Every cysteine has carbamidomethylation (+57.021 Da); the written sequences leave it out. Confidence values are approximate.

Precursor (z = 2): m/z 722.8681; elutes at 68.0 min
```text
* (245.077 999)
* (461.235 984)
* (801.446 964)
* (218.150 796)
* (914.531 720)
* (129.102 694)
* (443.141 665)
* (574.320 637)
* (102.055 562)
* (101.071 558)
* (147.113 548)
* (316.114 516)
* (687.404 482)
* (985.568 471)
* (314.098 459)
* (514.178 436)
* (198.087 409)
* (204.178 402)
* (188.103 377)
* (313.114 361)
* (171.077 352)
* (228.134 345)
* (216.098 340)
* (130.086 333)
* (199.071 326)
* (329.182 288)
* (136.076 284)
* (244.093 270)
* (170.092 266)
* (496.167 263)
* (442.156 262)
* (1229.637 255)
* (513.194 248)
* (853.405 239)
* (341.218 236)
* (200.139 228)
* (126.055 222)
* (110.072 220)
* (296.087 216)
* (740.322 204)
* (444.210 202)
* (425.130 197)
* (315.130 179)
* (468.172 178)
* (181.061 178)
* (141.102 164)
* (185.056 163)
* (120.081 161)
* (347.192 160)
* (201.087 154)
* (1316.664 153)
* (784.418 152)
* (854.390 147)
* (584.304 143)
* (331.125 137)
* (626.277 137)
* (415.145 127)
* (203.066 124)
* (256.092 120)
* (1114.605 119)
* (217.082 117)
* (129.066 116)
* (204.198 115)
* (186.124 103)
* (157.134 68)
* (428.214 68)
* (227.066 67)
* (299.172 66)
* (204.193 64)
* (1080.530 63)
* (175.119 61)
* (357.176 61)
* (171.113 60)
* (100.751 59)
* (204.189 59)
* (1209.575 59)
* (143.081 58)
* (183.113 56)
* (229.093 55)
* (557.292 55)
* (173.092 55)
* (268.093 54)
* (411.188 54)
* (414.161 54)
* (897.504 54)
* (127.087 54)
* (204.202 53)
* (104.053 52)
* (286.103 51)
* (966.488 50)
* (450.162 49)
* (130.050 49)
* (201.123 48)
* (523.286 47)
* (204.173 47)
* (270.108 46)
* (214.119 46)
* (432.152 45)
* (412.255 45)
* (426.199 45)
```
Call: QSDEALNLLNEAK (confidence 99%)
Modified residues: none
Formula: C60H101N17O24
Monoisotopic mass: 1443.7205 Da
Precursor mass error: +0.8 ppm
Bonds covered: 12 of 12
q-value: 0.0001
Precursor neutral mass: 1443.722 Da
Order taken from the database: none
Matched peaks: 101.071: a1, 102.055: imm E, 129.102: y1-H2O, 130.086: y1-NH3, 147.113: y1, 173.092: int. EA-CO, 185.056: int. SD-H2O, 188.103: a2, 198.087: b2-H2O, 199.071: b2-NH3, 200.139: y2-H2O, 201.087: int. EA, 201.123: y2-NH3, 203.066: int. SD, 216.098: b2, 217.082: int. DE-CO, 218.150: y2, 227.066: int. DE-H2O, 228.134: int. LN, 244.093: int. NE, 245.077: int. DE, 299.172: int. ALN, 313.114: b3-H2O, 314.098: b3-NH3, 315.130: int. NEA, 316.114: int. DEA, 329.182: y3-H2O, 331.125: b3, 341.218: int. LNL, 347.192: y3, 357.176: int. LNE, 412.255: int. ALNL, 428.214: int. EALN, 442.156: b4-H2O, 443.141: b4-NH3, 444.210: y4-NH3, 461.235: y4, 513.194: b5-H2O, 514.178: b5-NH3, 557.292: y5-NH3, 574.320: y5, 626.277: b6-H2O, 687.404: y6, 740.322: b7-H2O, 784.418: y7-NH3, 801.446: y7, 853.405: b8-H2O, 854.390: b8-NH3, 897.504: y8-NH3, 914.531: y8, 966.488: b9-H2O, 985.568: y9, 1080.530: b10-H2O, 1114.605: y10, 1209.575: b11-H2O, 1229.637: y11, 1316.664: y12

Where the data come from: Proteolysis was carried out with trypsin. Run on Q Exactive.